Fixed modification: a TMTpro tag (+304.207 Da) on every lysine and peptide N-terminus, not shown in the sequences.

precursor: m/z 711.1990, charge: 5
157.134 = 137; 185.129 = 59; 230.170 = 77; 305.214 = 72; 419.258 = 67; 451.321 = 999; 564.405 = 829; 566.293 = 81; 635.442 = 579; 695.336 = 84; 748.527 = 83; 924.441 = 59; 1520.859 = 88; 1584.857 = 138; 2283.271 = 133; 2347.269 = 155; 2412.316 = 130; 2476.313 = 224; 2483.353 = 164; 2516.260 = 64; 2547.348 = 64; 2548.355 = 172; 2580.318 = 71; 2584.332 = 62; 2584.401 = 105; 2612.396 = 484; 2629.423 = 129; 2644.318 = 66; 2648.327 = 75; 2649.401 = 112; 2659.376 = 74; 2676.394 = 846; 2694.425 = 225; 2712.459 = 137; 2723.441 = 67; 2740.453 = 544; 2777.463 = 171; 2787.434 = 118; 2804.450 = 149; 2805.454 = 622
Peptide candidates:
* NM[Oxidation]EQTIKDLQHRLDEAEQIALK (prob. 0.99)
PTMs: oxidation on M2; Calculated mass: 3550.9599 Da; Error: -0.4 ppm; Matched intensity: 77%; Neutral mass: 3550.959 Da; Residues whose order the peaks leave open: Q4-T5, I6-D8, L9-D14
Fragment annotation: y1 451.321 | y2 564.405 | y3 635.442 | y4 748.527 | b1 419.258 | b2 566.293 | b3 695.336 | b5 924.441 | b8 1584.857 | b14 2347.269 | b15 2476.313 | b16 2547.348 | b17 2676.394 | b18 2804.450 | b8-CH4SO 1520.859 | b14-CH4SO 2283.271 | b15-CH4SO 2412.316 | b16-CH4SO 2483.353 | b17-CH4SO 2612.396 | b17-NH3 2659.376 | b18-CH4SO 2740.453 | b18-NH3 2787.434 | internal IA-CO 157.134 | internal IA 185.129 | tag ion 305.214 | b16 isotope 2548.355

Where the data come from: The sample was obtained from Homo sapiens. Proteins were cut into peptides with trypsin. Instrument of acquisition: Q Exactive HF-X. The peak lists were processed by MaxQuant, which moves fragments of known charge to their 1+ m/z.